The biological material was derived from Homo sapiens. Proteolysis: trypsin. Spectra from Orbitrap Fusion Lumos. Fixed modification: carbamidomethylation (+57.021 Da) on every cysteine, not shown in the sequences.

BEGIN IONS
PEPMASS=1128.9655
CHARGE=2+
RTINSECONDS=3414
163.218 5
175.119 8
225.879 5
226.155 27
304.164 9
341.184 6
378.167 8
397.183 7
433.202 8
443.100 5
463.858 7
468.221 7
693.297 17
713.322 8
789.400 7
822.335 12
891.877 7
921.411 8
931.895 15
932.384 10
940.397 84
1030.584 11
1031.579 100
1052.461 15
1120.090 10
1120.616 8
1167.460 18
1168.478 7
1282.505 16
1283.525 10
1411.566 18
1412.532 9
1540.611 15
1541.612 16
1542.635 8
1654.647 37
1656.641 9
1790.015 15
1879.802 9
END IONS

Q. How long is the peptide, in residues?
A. 18 residues long.

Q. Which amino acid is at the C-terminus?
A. Arginine, written R.

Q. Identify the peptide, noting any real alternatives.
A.
#1 VYDPKNEEDDMVEMEEER, probability 0.99

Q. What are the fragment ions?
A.
m/z 940.40: y15(2+)
m/z 1654.65: y13
m/z 226.16: internal PK
m/z 1167.46: y9
m/z 1411.57: y11
m/z 693.30: y5
m/z 1282.51: y10
m/z 1541.61: y12+i
m/z 1540.61: y12
m/z 1052.46: y8
m/z 931.90: y15-NH3(2+)
m/z 822.34: y6
m/z 1879.80: y15
m/z 304.16: y2
m/z 921.41: y7
m/z 175.12: y1
m/z 713.32: internal PKNEED
m/z 433.20: y3
m/z 378.17: b3
m/z 891.88: y14(2+)
m/z 341.18: internal DPK

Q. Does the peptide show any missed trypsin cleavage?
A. The chain stayed uncut after K5, which makes 1.